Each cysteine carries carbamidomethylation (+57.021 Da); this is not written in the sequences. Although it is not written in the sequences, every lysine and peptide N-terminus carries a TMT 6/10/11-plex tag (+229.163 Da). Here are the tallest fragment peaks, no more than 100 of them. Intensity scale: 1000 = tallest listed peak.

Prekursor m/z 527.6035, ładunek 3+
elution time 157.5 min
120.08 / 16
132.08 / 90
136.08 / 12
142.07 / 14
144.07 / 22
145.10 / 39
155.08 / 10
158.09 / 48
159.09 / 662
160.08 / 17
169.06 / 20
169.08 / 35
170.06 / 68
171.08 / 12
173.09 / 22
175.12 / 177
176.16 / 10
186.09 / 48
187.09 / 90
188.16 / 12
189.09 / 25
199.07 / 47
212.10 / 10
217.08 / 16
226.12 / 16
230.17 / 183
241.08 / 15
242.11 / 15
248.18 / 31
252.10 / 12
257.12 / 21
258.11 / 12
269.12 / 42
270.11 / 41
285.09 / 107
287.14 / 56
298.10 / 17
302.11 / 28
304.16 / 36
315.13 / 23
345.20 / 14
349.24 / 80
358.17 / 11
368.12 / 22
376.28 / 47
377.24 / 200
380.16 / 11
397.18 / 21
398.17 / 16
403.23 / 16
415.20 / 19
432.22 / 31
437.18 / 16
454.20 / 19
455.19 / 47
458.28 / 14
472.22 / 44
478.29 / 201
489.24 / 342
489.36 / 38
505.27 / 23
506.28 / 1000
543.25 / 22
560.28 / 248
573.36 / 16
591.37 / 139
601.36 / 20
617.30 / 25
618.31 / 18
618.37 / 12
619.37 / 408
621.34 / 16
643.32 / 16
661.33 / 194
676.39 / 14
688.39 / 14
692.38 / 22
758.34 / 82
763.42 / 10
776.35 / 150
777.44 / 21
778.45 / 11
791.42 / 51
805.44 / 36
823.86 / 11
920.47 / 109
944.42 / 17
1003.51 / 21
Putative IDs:
* FEIWDTAGQER, confident
Mods: only the fixed ones | Monoisotopic mass: 1579.7834 Da | Mass error: +3.4 ppm | Matched intensity: 79% | Cleavages seen: 10 of 10 | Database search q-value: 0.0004 | Measured neutral mass: 1579.789 Da | Order taken from the database: none
Annotated peaks:
175.12,y1 +R
304.16,y2 +E
432.22,y3 +Q
489.24,y4 +G
560.28,y5 +A
661.33,y6 +T
776.35,y7 +D
377.24,b1 +F
506.28,b2 +E
619.37,b3 +I
805.44,b4 +W
920.47,b5 +D
158.09,y1-NH3
287.14,y2-NH3
415.20,y3-NH3
472.22,y4-NH3
543.25,y5-NH3
643.32,y6-H2O
758.34,y7-H2O
944.42,y8-H2O
601.36,b3-H2O
1003.51,b6-H2O
349.24,a1
478.29,a2
591.37,a3
145.10,internal TA-CO
155.08,internal TA-H2O
173.09,internal TA
186.09,internal GQ
189.09,internal DT-CO
199.07,internal DT-H2O
217.08,internal DT
257.12,internal AGQ
258.11,internal QE
302.11,internal WD
315.13,internal GQE
358.17,internal TAGQ
120.08,immonium F
159.09,immonium W
230.17,cleaved tag

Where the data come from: This one is from Homo sapiens. The sample: material: lung tissue; clinical group: never-smoker lung adenocarcinoma without EGFR or ALK alteration; extract: tryptic peptides, high-pH reversed-phase fraction, global proteome; fraction: 17. The proteins had been digested by trypsin. MS instrument: Q Exactive | fragmentation: HCD.